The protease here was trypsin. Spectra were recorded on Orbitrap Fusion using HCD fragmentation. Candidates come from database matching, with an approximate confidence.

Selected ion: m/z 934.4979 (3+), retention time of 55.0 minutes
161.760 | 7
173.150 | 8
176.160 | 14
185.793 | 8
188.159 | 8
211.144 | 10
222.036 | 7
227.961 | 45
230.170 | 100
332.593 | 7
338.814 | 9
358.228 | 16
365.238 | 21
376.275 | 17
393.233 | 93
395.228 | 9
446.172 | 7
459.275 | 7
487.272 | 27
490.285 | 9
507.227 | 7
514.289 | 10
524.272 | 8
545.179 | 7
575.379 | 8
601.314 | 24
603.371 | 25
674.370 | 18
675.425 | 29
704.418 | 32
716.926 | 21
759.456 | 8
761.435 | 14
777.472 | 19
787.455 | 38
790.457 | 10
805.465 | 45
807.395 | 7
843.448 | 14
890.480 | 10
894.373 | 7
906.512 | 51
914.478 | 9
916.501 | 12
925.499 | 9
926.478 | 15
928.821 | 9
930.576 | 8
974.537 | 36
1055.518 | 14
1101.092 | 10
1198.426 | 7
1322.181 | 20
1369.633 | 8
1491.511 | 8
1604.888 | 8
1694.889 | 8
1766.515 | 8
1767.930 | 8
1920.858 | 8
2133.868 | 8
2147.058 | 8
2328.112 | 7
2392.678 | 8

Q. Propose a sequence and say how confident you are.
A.
1. [TMT6plex]-QENPVEEAAGDTK[TMT6plex]PSDAEVK[TMT6plex], probability 0.99

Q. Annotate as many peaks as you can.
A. 376.28: y1, 675.43: y4, 790.46: y5, 974.54: y7, 716.93: y9 2+, 1604.89: y11, 1101.09: y17 2+, 358.23: b1, 487.27: b2, 601.31: b3, 926.48: b6, 1055.52: b7, 1369.63: b11, 914.48: b13 2+, 459.28: a2, 928.82: precursor-NH3 3+, 230.17: intact tag

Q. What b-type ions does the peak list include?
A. b1, b2, b3, b6, b7, b11 and b13.

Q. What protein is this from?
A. Chromodomain-helicase-DNA-binding protein Mi-2 homolog (Mi-2, O97159), residues 1609 to 1628 (shared; other genes: 1).